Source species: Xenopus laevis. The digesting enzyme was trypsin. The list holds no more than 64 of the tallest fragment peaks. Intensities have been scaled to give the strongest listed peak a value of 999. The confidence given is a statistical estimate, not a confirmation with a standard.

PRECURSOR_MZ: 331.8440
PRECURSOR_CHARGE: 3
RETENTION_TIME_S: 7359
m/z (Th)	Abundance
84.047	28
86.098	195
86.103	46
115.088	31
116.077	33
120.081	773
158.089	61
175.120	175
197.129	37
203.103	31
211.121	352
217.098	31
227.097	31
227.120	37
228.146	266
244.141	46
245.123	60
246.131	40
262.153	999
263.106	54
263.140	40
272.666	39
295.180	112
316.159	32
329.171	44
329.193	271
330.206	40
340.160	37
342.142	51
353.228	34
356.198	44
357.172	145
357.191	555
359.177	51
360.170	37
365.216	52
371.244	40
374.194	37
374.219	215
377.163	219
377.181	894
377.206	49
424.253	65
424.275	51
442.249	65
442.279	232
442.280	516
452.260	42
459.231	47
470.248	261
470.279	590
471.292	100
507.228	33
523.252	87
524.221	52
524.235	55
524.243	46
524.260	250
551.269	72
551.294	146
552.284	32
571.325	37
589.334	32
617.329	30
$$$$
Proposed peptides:
1. AREIFDSR (confidence 99%)
Elemental formula: C42H68N14O14; Calculated mass: 992.5039 Da; Share of listed intensity explained: 66%; Bonds covered: 6 of 7
Assigned peaks: Imm-E-H2O (84.05), Imm-L/I (86.10), Imm-F (120.08), y1-NH3 (158.09), y1 (175.12), b2-NH3 (211.12), b2 (228.15), y2-H2O (244.14), y2-NH3 (245.12), y2 (262.15), internal FD (263.11), a3 (329.19), b3-NH3 (340.16), b3 (357.19), y3-H2O (359.18), y3 (377.18), a4 (442.28), b4-H2O (452.26), b4 (470.28), y4-NH3 (507.23), y4 (524.24), b5 (617.33)